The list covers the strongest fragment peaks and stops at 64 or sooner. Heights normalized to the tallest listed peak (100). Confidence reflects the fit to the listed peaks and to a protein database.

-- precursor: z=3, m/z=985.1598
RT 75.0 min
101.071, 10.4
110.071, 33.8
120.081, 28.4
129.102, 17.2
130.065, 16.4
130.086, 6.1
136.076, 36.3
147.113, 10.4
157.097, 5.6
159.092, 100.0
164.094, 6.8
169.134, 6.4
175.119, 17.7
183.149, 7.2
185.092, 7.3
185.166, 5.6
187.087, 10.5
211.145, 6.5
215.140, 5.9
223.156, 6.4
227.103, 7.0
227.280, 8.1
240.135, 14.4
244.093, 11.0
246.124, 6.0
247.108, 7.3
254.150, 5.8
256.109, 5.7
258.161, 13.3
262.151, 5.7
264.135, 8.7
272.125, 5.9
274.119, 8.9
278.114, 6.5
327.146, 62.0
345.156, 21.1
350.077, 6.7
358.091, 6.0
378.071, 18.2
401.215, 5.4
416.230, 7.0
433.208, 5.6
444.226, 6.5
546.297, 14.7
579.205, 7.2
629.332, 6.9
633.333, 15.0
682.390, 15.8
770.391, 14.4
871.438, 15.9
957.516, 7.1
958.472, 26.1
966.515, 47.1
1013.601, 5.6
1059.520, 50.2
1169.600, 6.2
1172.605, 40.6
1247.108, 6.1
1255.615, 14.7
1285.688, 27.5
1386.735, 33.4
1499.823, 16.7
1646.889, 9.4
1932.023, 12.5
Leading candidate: ASWVGDYNEPSTFLTLLTSTHSGNISR (prob. 0.90)
Molecular formula: C130H197N35O44; Calculated monoisotopic mass: 2952.4254 Da; Precursor error: +10.9 ppm; Intensity explained: 77%; Cleavages seen: 16 of 26; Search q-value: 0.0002; Neutral mass: 2952.458 Da
Marked peaks:
175.119,y1
262.151,y2
546.297,y5
633.333,y6
770.391,y7
871.438,y8
958.472,y9
1059.520,y10
1172.605,y11
1285.688,y12
1386.735,y13
1499.823,y14
1646.889,y15
1932.023,y18
966.515,y18^2
1255.615,y23^2
345.156,b3
444.226,b4
957.516,y18-H2O^2
1247.108,y23-NH3^2
327.146,b3-H2O
416.230,a4
129.102,internal VG-CO
157.097,internal VG
185.092,internal PS
215.140,internal LT
227.103,internal EP
244.093,internal NE
246.124,internal SW-CO
256.109,internal SW-H2O
272.125,internal VGD
274.119,internal SW
278.114,internal YN
433.208,internal PSTF
110.071,imm. H
120.081,imm. F
136.076,imm. Y
159.092,imm. W

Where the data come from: The protein sample was treated with trypsin for digestion. Fragmentation was done with HCD.